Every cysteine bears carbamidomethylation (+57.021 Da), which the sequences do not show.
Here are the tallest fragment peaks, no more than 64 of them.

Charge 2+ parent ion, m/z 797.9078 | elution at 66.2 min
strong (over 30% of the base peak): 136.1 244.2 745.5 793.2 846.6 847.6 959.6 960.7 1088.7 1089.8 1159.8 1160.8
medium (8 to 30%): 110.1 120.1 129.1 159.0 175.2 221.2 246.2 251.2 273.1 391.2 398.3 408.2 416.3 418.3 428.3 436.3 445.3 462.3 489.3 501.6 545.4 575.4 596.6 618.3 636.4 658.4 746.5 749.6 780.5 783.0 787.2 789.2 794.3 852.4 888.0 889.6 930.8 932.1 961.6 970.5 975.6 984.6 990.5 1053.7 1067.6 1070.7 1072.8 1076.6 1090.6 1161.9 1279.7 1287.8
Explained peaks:
y1	175.2
b2	221.2
y2	246.2
y4-H2O	398.3
a5	408.2
y4	416.3
b5-H2O	418.3
b5	436.3
b6-H2O	489.3
y5	545.4
b7-H2O	618.3
b7	636.4
y6	658.4
y7	745.5
y7 iso1	746.5
parent-H2O++	789.2
y8	846.6
y8 iso1	847.6
y9	959.6
y9 iso1	960.7
y10-H2O	1070.7
y10	1088.7
y10 iso1	1089.8
y11	1159.8
y11 iso1	1160.8
y13	1287.8
Putative peptide: YGSGAAELTSIEAVAR
Match probability: 0.99
Other possibilities: none
Molecular formula: C68H111N19O25; Calculated monoisotopic mass: 1593.7999 Da; Mass error: +0.8 ppm; Intensity explained: 55%; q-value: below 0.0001; Taxon: Toxoplasma gondii; Measured neutral mass: 1593.801 Da; Order not fixed by the main ion series: Y1-G2, G4-A5, A13-V14

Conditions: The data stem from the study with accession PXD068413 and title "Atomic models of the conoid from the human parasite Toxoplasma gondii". The material is from Toxoplasma gondii. Proteins were cut into peptides with trypsin. Acquisition instrument: Orbitrap Eclipse. Fragment m/z values are accurate only to about 0.5.